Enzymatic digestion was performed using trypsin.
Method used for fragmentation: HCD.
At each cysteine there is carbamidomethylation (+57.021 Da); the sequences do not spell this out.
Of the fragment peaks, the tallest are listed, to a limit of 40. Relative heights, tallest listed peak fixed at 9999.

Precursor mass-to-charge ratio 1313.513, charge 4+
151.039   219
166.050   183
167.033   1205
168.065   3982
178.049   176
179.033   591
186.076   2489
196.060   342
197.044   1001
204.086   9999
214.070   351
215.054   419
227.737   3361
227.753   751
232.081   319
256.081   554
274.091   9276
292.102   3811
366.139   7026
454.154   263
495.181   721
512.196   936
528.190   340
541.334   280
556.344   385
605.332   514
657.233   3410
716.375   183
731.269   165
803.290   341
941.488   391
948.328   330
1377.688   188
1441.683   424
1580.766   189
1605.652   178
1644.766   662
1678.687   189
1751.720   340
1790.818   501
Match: unidentified